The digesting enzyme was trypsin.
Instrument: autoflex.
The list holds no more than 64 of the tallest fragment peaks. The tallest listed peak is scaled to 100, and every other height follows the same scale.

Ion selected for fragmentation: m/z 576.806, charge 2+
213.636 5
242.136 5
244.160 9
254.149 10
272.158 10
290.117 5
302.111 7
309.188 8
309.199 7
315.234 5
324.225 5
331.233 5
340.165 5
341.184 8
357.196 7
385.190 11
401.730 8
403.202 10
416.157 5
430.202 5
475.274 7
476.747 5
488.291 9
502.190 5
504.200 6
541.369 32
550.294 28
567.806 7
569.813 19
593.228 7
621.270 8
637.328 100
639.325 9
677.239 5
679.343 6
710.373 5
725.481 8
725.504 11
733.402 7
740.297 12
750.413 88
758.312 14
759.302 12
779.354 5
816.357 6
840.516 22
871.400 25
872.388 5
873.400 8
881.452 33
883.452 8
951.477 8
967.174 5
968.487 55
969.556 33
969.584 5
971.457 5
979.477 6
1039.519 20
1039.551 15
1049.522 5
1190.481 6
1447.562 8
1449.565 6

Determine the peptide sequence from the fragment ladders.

Precursor m/z 576.806 at 2+ works out to 1151.597 Da neutral mass.

For the y series, read from the C-terminus and start from water plus a proton (19.018):
y? 550.294: +531.276 = an unassigned stretch
y? 637.328: +87.034 = S
y? 750.413: +113.085 = L/I
y? 881.452: +131.039 = M
y? 968.487: +87.035 = S
y? 1039.519: +71.032 = A
Interval from the last y ion to the full peptide (MH+): 113.09 = L/I

b ladder, starting at 1.007 for a proton, read from the N-terminus:
b? 272.158: +271.151 = an unassigned stretch
b? 403.202: +131.044 = M

These singly charged ions give only part of the sequence: LASMLS(531.276 Da). L is written for L/I.

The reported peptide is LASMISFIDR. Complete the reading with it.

FIDR accounts for the 531.276 gap (calc. 531.281).
Peptide mass: 1151.601 Da (calculated).

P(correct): 99%
Fragment matches:
- 254.149: b3-H2O+
- 272.158: b3+
- 290.117: int ASM
- 385.190: b4-H2O+
- 403.202: b4+
- 550.294: y4+
- 567.806: precursor-H2O++
- 637.328: y5+
- 750.413: y6+
- 881.452: y7+
- 968.487: y8+
- 1039.519: y9+